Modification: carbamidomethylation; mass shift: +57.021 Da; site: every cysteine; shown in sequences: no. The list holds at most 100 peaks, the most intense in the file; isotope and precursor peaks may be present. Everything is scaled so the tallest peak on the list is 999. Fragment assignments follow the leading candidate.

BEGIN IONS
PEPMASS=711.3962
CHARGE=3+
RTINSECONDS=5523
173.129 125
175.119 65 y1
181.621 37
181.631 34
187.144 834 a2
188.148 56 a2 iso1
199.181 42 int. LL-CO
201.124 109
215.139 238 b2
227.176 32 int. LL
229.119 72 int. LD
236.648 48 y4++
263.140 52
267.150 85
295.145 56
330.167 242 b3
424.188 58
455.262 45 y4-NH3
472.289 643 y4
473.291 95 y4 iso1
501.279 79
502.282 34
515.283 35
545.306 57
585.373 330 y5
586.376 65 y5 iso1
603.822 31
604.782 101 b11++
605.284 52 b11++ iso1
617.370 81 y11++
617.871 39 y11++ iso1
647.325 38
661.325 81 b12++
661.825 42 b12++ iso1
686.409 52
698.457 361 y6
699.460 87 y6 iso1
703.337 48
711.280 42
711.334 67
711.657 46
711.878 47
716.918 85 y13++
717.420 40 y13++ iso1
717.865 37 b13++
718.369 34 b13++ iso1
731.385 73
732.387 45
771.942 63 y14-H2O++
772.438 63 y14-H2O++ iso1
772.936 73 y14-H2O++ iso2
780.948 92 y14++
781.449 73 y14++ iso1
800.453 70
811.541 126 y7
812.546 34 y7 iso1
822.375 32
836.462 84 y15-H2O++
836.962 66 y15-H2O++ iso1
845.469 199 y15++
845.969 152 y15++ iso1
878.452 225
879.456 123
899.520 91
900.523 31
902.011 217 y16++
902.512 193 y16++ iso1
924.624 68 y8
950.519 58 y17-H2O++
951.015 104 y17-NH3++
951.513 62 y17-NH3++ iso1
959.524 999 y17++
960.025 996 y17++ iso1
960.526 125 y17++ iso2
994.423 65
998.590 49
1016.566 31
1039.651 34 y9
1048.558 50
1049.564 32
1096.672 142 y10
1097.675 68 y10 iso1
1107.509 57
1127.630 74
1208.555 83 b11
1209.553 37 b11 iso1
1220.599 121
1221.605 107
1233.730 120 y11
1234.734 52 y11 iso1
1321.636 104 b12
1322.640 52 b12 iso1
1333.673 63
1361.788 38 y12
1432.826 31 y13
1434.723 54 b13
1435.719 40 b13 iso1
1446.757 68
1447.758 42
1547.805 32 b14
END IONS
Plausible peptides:
#1 TLDLEQAQHGDLLLLPSLR (0.99)
Mods: none | Precursor error: +1.4 ppm | Share of listed intensity explained: 77% | Backbone bonds with an ion: 15 of 18 | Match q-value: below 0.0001 | Taxon: Cricetulus griseus | Precursor neutral mass: 2131.167 Da
Likely interfering peptide: SLGDGIFWIQER (2+, m/z 710.87): 201.12 [b2], 545.31 [y4], 731.39 [y5], 878.45 [y6], 1048.56 [y8], 1220.60 [y10]

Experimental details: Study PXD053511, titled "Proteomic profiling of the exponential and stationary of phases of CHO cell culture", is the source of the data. The sample was prepared from Cricetulus griseus. The sample: strain: CHO-K1GS (non-antibody producing); material: cell pellet; medium: CD FortiCHO with 4 mM L-glutamine; treatment: cycloheximide before harvest; dose: 100 µg/ml for 5 min; time: 96 h (exponential phase). The digesting enzyme was trypsin. Spectra were acquired by HCD fragmentation; the instrument was Orbitrap Eclipse.